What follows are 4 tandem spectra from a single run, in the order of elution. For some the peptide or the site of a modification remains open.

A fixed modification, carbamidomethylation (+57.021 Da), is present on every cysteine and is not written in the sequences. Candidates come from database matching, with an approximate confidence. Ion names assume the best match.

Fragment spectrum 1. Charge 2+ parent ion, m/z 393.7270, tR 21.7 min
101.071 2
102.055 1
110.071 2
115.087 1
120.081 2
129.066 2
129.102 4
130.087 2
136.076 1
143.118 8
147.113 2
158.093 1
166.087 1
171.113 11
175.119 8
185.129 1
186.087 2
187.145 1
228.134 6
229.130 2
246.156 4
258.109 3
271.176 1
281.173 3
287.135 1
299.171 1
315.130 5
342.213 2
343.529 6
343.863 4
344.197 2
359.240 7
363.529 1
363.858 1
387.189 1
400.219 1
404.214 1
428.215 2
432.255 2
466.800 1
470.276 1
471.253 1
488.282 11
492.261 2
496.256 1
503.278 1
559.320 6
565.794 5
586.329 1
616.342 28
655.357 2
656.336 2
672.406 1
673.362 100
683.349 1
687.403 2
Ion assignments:
m/z 101.071: int GA-CO
m/z 102.055: immonium E
m/z 129.066: int GA
m/z 143.118: a2
m/z 158.093: y1-NH3
m/z 171.113: b2
m/z 175.119: y1
m/z 185.129: int AL
m/z 186.087: int GAG
m/z 258.109: int AGE
m/z 271.176: y2-NH3
m/z 299.171: b4
m/z 315.130: int GAGE
m/z 342.213: y3-NH3
m/z 359.240: y3
m/z 400.219: a5
m/z 428.215: b5
m/z 470.276: y4-H2O
m/z 471.253: y4-NH3
m/z 488.282: y4
m/z 616.342: y6
m/z 655.357: y7-H2O
m/z 656.336: y7-NH3
m/z 673.362: y7
Peptide: LGAGEALR
Match probability: 0.60
Also possible: LGGAEALR [0.40]

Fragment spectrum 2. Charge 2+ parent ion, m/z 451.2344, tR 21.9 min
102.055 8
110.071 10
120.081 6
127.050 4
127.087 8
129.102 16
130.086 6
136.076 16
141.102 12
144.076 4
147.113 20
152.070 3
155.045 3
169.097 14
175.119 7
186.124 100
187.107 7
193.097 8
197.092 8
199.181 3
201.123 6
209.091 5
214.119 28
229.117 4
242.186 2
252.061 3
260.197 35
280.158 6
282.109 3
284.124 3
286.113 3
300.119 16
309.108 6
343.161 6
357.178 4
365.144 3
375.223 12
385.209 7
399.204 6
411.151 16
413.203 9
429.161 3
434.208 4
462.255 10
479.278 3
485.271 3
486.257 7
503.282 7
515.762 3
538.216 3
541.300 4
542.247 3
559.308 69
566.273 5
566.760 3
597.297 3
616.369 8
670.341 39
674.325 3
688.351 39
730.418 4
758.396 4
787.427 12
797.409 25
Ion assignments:
m/z 102.055: immonium E
m/z 129.102: y1-H2O
m/z 130.086: y1-NH3
m/z 147.113: y1
m/z 186.124: a2
m/z 197.092: b2-NH3
m/z 201.123: int VE-CO
m/z 214.119: b2
m/z 229.117: int VE
m/z 242.186: y2-H2O
m/z 260.197: y2
m/z 280.158: y5++
m/z 282.109: int PSD-H2O
m/z 300.119: int PSD
m/z 343.161: b3
m/z 375.223: y3
m/z 385.209: y7-H2O++
m/z 413.203: int VEPS
m/z 429.161: int EPSD
m/z 462.255: y4
m/z 541.300: y5-H2O
m/z 559.308: y5
m/z 670.341: y6-H2O
m/z 688.351: y6
m/z 787.427: y7
Peptide: NVEPSDLK
Match probability: 0.99
Mods: none
Theoretical neutral mass: 900.4553 Da
Intensity explained: 66%
Protein's organism: Homo sapiens
Order not shown by the fragments: none

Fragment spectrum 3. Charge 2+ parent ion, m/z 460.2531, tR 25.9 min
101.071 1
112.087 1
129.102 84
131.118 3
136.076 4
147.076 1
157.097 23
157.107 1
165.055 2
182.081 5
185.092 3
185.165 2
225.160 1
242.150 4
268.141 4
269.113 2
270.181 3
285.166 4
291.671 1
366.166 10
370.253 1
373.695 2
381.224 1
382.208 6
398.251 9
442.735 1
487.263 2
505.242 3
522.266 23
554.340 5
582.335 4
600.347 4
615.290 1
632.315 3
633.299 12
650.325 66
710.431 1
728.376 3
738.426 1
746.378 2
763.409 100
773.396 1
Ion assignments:
m/z 101.071: immonium Q
m/z 112.087: immonium R-NH3
m/z 129.102: a2
m/z 136.076: immonium Y
m/z 157.097: b2
m/z 182.081: y1
m/z 185.092: int PS
m/z 242.150: int LQ
m/z 269.113: y2
m/z 270.181: b3
m/z 285.166: int QR
m/z 366.166: y3
m/z 373.695: y6-NH3++
m/z 382.208: y6++
m/z 398.251: int LQR
m/z 505.242: y4-NH3
m/z 522.266: y4
m/z 554.340: b5
m/z 632.315: y5-H2O
m/z 633.299: y5-NH3
m/z 650.325: y5
m/z 710.431: a7
m/z 738.426: b7
m/z 746.378: y6-NH3
m/z 763.409: y6
Peptide: GVLQRPSY
Match probability: 0.99
Mods: none
Theoretical neutral mass: 918.4923 Da
Intensity explained: 92%
Protein's organism: Homo sapiens
Order not shown by the fragments: G1-V2

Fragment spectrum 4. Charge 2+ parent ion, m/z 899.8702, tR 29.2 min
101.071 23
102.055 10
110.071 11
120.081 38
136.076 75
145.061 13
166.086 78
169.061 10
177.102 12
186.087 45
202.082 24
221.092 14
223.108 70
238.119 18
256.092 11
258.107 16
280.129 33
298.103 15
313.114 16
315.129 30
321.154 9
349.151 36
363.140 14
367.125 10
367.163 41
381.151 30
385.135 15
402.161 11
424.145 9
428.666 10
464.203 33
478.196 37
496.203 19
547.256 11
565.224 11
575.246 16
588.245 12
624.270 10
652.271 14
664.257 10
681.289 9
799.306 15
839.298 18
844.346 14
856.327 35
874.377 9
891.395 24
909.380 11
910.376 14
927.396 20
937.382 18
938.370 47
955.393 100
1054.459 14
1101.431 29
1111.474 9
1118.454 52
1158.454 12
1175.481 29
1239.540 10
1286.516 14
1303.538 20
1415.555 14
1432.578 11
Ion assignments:
m/z 101.071: a1
m/z 102.055: immonium E
m/z 110.071: immonium H
m/z 120.081: immonium F
m/z 136.076: immonium Y
m/z 145.061: int SG
m/z 166.086: y1
m/z 186.087: int GQ
m/z 202.082: int SGG
m/z 221.092: int YG
m/z 223.108: y2
m/z 258.107: int QE
m/z 280.129: y3
m/z 315.129: int GQE
m/z 349.151: y4-H2O
m/z 363.140: b3-H2O
m/z 367.163: y4
m/z 381.151: b3
m/z 402.161: int GQES
m/z 428.666: b8++
m/z 478.196: int YGQE
m/z 496.203: y5
m/z 575.246: int PSSM(ox)GV
m/z 588.245: b11++
m/z 624.270: y6
m/z 652.271: b6
m/z 664.257: y7-NH3
m/z 681.289: y7
m/z 799.306: b7
m/z 839.298: b8-NH3
m/z 844.346: y8
m/z 856.327: b8
m/z 891.395: b9-CH4SO
m/z 927.396: a9
m/z 937.382: b9-H2O
m/z 938.370: b9-NH3
m/z 955.393: b9
m/z 1054.459: b10-CH4SO
m/z 1101.431: b10-NH3
m/z 1111.474: b11-CH4SO
m/z 1118.454: b10
m/z 1158.454: b11-NH3
m/z 1175.481: b11
m/z 1239.540: b12-CH4SO
m/z 1286.516: b12-NH3
m/z 1303.538: b12
m/z 1415.555: b13-NH3
m/z 1432.578: b13
Peptide: QDHPSSM(ox)GVYGQESGGF
Match probability: 0.98
Mods: oxidation on M7
Theoretical neutral mass: 1797.7264 Da
Intensity explained: 85%
Protein's organism: Homo sapiens
Order not shown by the fragments: Q1-H3, P4-S6

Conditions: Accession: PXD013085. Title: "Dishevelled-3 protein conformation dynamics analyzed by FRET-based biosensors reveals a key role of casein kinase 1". Biological source: Homo sapiens. The study examines how casein kinase 1 epsilon (CK1ε) controls the conformation of Dishevelled-3 (DVL3) in the Wnt pathway. For mass spectrometry, FLAG-DVL3 was overexpressed in HEK293 cells with or without the studied kinase, immunoprecipitated and gel-separated, and the DVL3 band was analysed for protein identification and phosphosites. FLAG-DVL3 immunoprecipitation from HEK293, SDS-PAGE band excision, trypsin then chymotrypsin digestion; 1/10 analysed directly, rest TiO2 phosphopeptide-enriched; nanoLC C18 65 min gradient, Orbitrap Elite or Fusion Lumos, DDA HCD. Experimental condition: strain: HEK293; material: immunoprecipitated FLAG-DVL3 gel band from cells; genotype: FLAG-DVL3 overexpression; extract: in-gel trypsin/chymotrypsin digest, unenriched; method: nanoLC-MS/MS DDA HCD, 65 min gradient. Enzyme used for proteolysis: trypsin. Fragmentation type: HCD.